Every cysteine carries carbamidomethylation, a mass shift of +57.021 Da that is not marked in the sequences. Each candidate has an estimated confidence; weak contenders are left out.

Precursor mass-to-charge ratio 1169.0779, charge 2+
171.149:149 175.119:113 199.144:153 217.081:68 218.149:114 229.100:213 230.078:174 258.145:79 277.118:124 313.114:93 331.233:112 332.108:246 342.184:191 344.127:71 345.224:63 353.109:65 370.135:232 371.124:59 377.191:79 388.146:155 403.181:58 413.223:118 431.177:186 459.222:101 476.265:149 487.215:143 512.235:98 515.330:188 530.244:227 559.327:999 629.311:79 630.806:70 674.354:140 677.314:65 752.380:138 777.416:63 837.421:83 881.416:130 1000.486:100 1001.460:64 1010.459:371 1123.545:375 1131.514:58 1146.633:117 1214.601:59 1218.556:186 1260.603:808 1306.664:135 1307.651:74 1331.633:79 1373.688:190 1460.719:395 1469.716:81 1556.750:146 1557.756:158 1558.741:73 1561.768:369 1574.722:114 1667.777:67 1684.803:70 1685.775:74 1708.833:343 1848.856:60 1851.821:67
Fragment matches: {"y10": 1260.603, "y12": 1460.719, "y9": 1123.545, "y8": 1010.459, "y13": 1561.768, "y14": 1708.833, "int(SED)": 332.108, "b5": 530.244, "y11": 1373.688, "int(VSED)": 431.177, "b2": 199.144, "y4": 476.265, "a2": 171.149, "y6": 752.380, "y7": 881.416, "int(EF)": 277.118, "y1": 175.119, "b5-H2O": 512.235, "b6": 629.311, "y10(2+)": 630.806, "int(SE)": 217.081, "b11": 1214.601}
Top hit: VVSEDVFTSIHIEEFEVMAR
Conf.: 99%
Alternative assignments: nothing close
PTMs: none; Explained intensity: 47%; Bond coverage: 13 of 19; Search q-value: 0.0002; Residues whose order the peaks leave open: S3-D5, F15-E16, V17-A19

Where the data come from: The material is from Hyphomicrobium sp. MC8b. Sample details: strain: MC8b; material: cells; medium: mineral minimal medium; time: exponential phase; genome: PRJEB40967. Protein cleavage by trypsin. What were the spectra measured on? Q Exactive HF.